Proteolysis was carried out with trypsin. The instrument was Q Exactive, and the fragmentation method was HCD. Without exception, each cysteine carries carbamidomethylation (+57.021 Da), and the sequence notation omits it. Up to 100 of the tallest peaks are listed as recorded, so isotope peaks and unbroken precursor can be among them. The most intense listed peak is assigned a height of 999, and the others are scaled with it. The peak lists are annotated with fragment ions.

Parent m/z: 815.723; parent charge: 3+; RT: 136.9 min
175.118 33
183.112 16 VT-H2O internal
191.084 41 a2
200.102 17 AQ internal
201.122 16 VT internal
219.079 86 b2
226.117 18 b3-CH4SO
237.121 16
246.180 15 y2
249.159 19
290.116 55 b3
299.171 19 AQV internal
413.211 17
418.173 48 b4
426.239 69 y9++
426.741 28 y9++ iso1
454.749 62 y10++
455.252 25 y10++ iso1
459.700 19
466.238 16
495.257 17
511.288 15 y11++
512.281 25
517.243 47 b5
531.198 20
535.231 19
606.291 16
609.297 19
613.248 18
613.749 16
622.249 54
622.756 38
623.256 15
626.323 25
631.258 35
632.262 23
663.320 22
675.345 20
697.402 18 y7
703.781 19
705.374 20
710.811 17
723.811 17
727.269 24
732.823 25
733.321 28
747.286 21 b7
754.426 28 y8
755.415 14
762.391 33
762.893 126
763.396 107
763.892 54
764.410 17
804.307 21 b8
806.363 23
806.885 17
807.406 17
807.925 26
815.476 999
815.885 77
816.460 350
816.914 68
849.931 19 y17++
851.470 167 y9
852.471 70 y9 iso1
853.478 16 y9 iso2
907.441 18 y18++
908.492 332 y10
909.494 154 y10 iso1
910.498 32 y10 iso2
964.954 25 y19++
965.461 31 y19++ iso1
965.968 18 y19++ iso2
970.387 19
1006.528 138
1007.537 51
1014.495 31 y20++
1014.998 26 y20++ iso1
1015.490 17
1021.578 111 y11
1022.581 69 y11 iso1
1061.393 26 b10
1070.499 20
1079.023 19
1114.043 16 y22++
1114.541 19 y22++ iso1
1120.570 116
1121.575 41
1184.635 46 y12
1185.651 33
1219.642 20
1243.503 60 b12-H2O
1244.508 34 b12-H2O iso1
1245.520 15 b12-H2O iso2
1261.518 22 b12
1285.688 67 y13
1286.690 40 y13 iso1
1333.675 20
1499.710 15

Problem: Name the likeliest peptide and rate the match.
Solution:
1) M[Oxidation]AAQVDDGPCVTYIGPGGSGHLVK	0.99